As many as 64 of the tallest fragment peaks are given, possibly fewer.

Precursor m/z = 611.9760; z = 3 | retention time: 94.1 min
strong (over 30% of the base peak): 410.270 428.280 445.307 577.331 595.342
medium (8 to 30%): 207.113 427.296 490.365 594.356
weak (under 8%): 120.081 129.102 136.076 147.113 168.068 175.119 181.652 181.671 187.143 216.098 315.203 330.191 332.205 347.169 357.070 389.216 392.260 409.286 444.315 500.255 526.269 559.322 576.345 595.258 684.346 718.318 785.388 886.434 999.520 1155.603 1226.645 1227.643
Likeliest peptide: SFTGSQAGVITTGTHGNAK, probable
Calculated mass: 1832.9017 Da
Precursor error: +2.4 ppm
Explained intensity: 10%
Cleavages seen: 9 of 18
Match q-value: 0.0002
Source protein: Aspartokinase (ask, P9WPX3)
Protein positions: 94-112
Species: Mycobacterium tuberculosis
Order taken from the database: S1-Q6, G8-V9, G13-T14, G16-A18
Interpreted peaks: 207.11 (a2), 886.43 (y9), 120.08 (immonium F), 999.52 (y10), 785.39 (y8), 1155.60 (y12), 129.10 (y1-H2O), 684.35 (y7), 526.27 (y5), 389.22 (y4), 1227.64 (y13 iso1), 147.11 (y1), 718.32 (b8-H2O), 1226.65 (y13), 500.26 (y10++)

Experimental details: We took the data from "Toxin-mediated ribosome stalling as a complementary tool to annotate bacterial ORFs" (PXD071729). Biological source: Mycobacterium tuberculosis H37Rv. Cleaved with trypsin. Spectrometer: Orbitrap Eclipse.